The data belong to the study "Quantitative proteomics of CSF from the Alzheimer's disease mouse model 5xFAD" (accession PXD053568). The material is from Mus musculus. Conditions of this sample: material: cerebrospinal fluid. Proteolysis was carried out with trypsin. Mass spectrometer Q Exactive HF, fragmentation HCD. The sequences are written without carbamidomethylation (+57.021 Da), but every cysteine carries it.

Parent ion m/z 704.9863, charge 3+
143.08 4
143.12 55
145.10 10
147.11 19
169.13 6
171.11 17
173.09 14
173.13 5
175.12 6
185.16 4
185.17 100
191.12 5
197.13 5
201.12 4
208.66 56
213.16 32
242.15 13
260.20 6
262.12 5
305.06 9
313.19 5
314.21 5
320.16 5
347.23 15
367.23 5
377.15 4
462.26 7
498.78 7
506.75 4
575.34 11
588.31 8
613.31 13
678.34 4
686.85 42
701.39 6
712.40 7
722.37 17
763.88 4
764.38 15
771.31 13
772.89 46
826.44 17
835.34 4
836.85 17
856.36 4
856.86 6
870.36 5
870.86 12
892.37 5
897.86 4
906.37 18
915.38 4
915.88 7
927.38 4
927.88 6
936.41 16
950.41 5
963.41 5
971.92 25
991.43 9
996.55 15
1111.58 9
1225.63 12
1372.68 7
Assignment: GIAAQPLYTGYCNYENKI, carrying a calcium ion in place of two protons (+37.947 Da) at an undetermined site 0.35
Fragment ions: {"y2 +KI": 260.20, "y13++": 836.85, "y15++ +AQ": 936.41, "y16++ +A": 971.92, "b2 +GI": 171.11, "b3 +A": 242.15, "b4 +A": 313.19, "b17++": 991.43, "y14-NH3++": 892.37, "y15-NH3++": 927.88, "y16-NH3++": 963.41, "a2": 143.12}